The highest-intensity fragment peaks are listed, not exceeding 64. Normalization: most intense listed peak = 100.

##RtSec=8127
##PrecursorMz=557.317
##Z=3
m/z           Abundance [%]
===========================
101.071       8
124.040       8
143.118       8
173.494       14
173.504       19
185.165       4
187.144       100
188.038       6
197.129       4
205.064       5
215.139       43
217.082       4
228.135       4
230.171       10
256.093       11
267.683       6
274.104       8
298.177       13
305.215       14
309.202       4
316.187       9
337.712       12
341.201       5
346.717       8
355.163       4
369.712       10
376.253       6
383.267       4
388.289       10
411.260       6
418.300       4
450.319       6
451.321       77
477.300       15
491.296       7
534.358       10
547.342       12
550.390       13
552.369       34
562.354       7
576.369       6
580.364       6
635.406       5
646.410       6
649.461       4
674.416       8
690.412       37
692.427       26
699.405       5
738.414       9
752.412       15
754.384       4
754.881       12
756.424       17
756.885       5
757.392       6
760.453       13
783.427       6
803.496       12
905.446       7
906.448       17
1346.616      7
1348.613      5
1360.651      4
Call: TLTIVDTGIGM[+15.9949]TK[+304.2071]
Match probability: 50%
Runners-up: TLTLVDTGIGM[+15.9949]TK[+304.2071] (50%)
These differ only by I and L, which have the same mass.
Neutral mass: 1668.929 Da
Peak assignments (top candidate): y1 at 451.32 | y2 at 552.37 | y3 at 699.41 | y4 at 756.42 | b2 at 215.14 | b3 at 316.19 | y2-H2O at 534.36 | y2-H2O++ at 267.68 | y3-CH4SO at 635.41 | y3-H2O++ at 341.20 | y4-CH4SO at 692.43 | y4-H2O at 738.41 | y4-H2O++ at 369.71 | b2-H2O at 197.13 | b3-H2O at 298.18 | b4-H2O at 411.26 | b8-H2O at 783.43 | a2 at 187.14 | int(GM[+15.9949]) at 205.06 | int(DT) at 217.08 | int(GIG) at 228.14 | int(DTG-H2O) at 256.09 | int(DTG) at 274.10 | cleaved tag at 305.22

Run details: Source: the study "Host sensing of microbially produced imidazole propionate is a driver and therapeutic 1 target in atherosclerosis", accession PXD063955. The analysed material came from Mus musculus. The peptides come from proteins digested with trypsin. Tandem mass spectra were obtained on Orbitrap Fusion by means of HCD fragmentation.